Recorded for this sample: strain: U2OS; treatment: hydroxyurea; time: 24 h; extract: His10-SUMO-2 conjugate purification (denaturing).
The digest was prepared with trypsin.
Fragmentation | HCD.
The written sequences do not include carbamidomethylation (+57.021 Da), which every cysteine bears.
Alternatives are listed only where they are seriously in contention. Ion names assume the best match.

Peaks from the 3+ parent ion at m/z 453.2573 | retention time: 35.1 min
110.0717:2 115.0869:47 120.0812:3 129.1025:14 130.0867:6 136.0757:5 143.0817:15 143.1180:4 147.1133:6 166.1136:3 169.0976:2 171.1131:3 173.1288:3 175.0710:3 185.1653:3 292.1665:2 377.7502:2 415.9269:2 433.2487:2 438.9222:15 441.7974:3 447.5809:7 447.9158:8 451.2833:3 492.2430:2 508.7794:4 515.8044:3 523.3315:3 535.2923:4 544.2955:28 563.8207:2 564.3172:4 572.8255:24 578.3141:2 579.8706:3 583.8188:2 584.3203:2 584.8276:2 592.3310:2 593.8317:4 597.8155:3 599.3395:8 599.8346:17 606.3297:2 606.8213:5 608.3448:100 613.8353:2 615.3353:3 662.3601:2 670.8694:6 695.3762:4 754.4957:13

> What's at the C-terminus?
K = lysine.

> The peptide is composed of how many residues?
11 residues in total.

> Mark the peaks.
a1 115.0869 | y1-H2O 129.1025 | y1-NH3 130.0867 | b1 143.0817 | y1 147.1133 | prec-NH3^3+ 447.5809 | prec-NH3^3+ 13C 447.9158 | y7^2+ 451.2833 | y8^2+ 515.8044 | y9-H2O^2+ 563.8207 | y9-NH3^2+ 564.3172 | y9^2+ 572.8255 | b10-NH3^2+ 597.8155 | y10-H2O^2+ 599.3395 | y10-NH3^2+ 599.8346 | b10^2+ 606.3297 | y10^2+ 608.3448

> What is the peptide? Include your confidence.
[Carbamyl]-VANERLLRSEK
Conf.: confident

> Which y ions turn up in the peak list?
y1, y7, y8, y9 and y10.

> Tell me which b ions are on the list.
b1 and b10.